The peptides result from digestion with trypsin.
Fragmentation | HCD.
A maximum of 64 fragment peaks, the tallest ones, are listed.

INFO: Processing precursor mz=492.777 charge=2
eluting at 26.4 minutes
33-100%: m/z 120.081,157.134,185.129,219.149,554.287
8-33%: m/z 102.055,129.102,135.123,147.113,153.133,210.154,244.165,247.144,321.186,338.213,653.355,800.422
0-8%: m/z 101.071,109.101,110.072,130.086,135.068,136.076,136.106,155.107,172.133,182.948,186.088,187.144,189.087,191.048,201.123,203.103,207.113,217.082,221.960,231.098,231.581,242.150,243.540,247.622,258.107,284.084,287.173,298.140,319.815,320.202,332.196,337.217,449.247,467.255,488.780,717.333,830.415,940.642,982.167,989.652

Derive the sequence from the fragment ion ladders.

A neutral mass of 983.539 Da follows from the precursor at m/z 492.777 with charge 2+.

Beginning at water plus a proton (19.018), read the y ions from the C-terminus:
y1 153.133: +134.115 = K(+6.02)
y2 210.154: +57.021 = G
y3 338.213: +128.059 = Q
y4 467.255: +129.042 = E
y5 554.287: +87.032 = S
y6 653.355: +99.068 = V
y7 800.422: +147.067 = F
Subtract the last y ion from the whole peptide (MH+): 184.12 = a gap that could be A + L/I

Beginning at a proton (1.007), read the b ions from the N-terminus:
b2 185.129: +184.122 = a gap that could be A + L/I
b3 332.196: +147.067 = F

These singly charged ions give only part of the sequence: {184.122}FVSEQGK[+6.0201].

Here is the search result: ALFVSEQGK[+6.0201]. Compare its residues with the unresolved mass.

AL weighs 184.121, for the gap of 184.122.
Calculated mass 983.538 Da; observed 983.539 Da.

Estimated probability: 99%
Fragment assignments: 101.071 is Imm-Q, 102.055 is Imm-E, 120.081 is Imm-F, 135.123 is y1-H2O, 136.106 is y1-NH3, 153.133 is y1, 157.134 is a2, 185.129 is b2, 186.088 is internal QG, 189.087 is internal SE-CO, 210.154 is y2, 217.082 is internal SE, 219.149 is internal FV-CO, 247.144 is internal FV, 258.107 is internal EQ, 320.202 is y3-H2O, 321.186 is y3-NH3, 332.196 is b3, 338.213 is y3, 449.247 is y4-H2O, 467.255 is y4, 554.287 is y5, 653.355 is y6, 800.422 is y7